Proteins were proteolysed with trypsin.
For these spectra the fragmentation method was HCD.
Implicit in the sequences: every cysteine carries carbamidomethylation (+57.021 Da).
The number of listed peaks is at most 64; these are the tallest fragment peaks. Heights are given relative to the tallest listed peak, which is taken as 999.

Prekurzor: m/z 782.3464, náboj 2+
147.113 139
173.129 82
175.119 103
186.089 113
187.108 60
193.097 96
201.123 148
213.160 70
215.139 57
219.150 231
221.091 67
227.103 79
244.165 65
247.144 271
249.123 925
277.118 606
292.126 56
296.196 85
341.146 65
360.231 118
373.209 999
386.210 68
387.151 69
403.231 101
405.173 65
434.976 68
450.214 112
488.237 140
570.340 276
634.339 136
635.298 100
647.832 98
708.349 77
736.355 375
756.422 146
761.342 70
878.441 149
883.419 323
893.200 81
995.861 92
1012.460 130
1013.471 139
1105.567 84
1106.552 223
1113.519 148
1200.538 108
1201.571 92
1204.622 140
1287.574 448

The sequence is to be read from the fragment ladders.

At charge 2+, a precursor m/z of 782.3464 gives a neutral mass of 1562.678 Da.

In the y series, reading runs from the C-terminus and begins at water plus a proton (19.018):
y1 147.113: +128.095 = K
y3 373.209: +226.096 = a gap that may be E + P (this step gives no order)
y4 488.237: +115.028 = D
y5 635.298: +147.061 = F
y6 736.355: +101.057 = T
y7 883.419: +147.064 = F
y8 1012.460: +129.041 = E
y9 1113.519: +101.059 = T
y10 1200.538: +87.019 = S
y11 1287.574: +87.036 = S
Spacing between the final y ion and MH+: 276.11 = a gap that may be E + F (this step gives no order)

Result: {276.11}SSTEFTFD{226.096}K, incomplete where a mass is shown.

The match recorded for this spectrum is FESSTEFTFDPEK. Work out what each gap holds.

FE weighs 276.111, for the gap of 276.11.
PE weighs 226.095, for the gap of 226.096.
The peptide's calculated mass is 1562.678 Da.

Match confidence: secure, 99%
Peak assignments: y1+ = 147.113, int. PE = 227.103, a2+ = 249.123, b2+ = 277.118, y3+ = 373.209, y4+ = 488.237, y5+ = 635.298, y6+ = 736.355, y7+ = 883.419, y8+ = 1012.460, y8+ 13C = 1013.471, y9+ = 1113.519, y10+ = 1200.538, y11+ = 1287.574